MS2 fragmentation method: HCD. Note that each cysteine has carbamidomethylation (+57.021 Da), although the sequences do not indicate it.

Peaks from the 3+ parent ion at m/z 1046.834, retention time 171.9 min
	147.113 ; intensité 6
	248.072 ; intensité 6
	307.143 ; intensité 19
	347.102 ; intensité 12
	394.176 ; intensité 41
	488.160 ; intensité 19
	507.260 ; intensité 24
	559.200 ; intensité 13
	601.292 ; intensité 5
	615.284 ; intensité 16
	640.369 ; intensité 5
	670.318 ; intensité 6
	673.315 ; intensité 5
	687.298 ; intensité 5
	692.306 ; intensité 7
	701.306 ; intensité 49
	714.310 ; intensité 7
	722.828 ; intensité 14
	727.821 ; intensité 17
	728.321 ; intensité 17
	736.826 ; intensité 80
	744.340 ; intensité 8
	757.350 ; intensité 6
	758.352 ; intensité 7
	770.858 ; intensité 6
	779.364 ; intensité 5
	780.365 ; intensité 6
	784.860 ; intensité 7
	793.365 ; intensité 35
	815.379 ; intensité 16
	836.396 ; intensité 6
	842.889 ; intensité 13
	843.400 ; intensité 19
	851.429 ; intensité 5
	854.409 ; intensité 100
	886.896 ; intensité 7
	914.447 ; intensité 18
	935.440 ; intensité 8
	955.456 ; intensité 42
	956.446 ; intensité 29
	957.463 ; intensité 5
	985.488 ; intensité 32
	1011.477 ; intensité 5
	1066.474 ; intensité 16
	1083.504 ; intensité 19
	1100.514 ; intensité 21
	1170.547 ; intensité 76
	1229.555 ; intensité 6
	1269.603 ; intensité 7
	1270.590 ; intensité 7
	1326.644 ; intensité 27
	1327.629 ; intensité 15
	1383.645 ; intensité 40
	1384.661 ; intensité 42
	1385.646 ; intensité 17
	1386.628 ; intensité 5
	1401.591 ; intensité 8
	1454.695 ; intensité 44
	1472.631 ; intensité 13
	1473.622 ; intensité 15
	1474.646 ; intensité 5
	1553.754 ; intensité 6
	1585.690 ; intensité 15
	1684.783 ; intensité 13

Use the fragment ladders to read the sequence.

Precursor m/z = 1046.834, charge = 3+, neutral mass = 3137.480 Da.

Start at 19.018 (water plus a proton) and follow the y series from the C-terminus:
y1 147.113: +128.095 = K
y2 307.143: +160.030 = C(+57.02)
y3 394.176: +87.033 = S
y4 507.260: +113.084 = L/I
y5 670.318: +163.058 = Y
y6 757.350: +87.032 = S
y7 854.409: +97.059 = P
y8 955.456: +101.047 = T
y9 1083.504: +128.048 = Q
y10 1170.547: +87.043 = S
y11 1269.603: +99.056 = V
y12 1326.644: +57.041 = G
y? 1454.695: +128.051 = a gap that may be Q, or A + G (this step gives no order)
y? 1553.754: +99.059 = V
From the last y ion to the intact peptide (MH+): 1584.73 = a stretch that the mass alone does not identify

b ladder (N-terminus first), start = proton (1.007):
b? 347.102: +346.095 = a gap that may be C(+57.02) + W (this step gives no order)
b? 815.379: +468.277 = a stretch that the mass alone does not identify
b? 914.447: +99.068 = V
b? 985.488: +71.041 = A
b? 1100.514: +115.026 = D
b? 1229.555: +129.041 = E
b? 1401.591: +172.036 = a gap that may be D + G (this step gives no order)
b? 1472.631: +71.040 = A
b? 1684.783: +212.152 = a gap that may be L/I + V (this step gives no order)

From b 1472.631, y 1553.754 and the neutral mass: 113.11 = L/I

Result: [346.095 Da][468.277 Da]VADE[172.036 Da]ALV[128.051 Da]GVSQTPSYLSCK, incomplete where a mass is shown. Read L as L or I.

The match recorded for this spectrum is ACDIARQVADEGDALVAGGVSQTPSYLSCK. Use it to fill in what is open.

AC(cam)D accounts for the 346.095 gap (calc. 346.095).
IARQ accounts for the 468.277 gap (calc. 468.281).
GD accounts for the 172.036 gap (calc. 172.048).
AG accounts for the 128.051 gap (calc. 128.059).
Its calculated mass is 3137.476 Da, and the precursor gives 3137.480.

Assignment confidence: secure, 99%
What each peak is:
m/z 147.11: y1
m/z 307.14: y2
m/z 394.18: y3
m/z 507.26: y4
m/z 670.32: y5
m/z 757.35: y6
m/z 854.41: y7
m/z 955.46: y8
m/z 1083.50: y9
m/z 1170.55: y10
m/z 1269.60: y11
m/z 1326.64: y12
m/z 1383.65: y13
m/z 1454.70: y14
m/z 1553.75: y15
m/z 347.10: b3
m/z 815.38: b7
m/z 914.45: b8
m/z 985.49: b9
m/z 1100.51: b10
m/z 1229.56: b11
m/z 615.28: b11^2
m/z 1401.59: b13
m/z 701.31: b13^2
m/z 1472.63: b14
m/z 736.83: b14^2
m/z 793.37: b15^2
m/z 1684.78: b16
m/z 842.89: b16^2
m/z 935.44: b19^2
m/z 836.40: y7-H2O
m/z 1066.47: y9-NH3
m/z 1011.48: y20-NH3^2
m/z 692.31: b13-H2O^2
m/z 727.82: b14-H2O^2
m/z 728.32: b14-NH3^2
m/z 784.86: b15-NH3^2
m/z 248.07: SC internal
m/z 1473.62: b14 M+1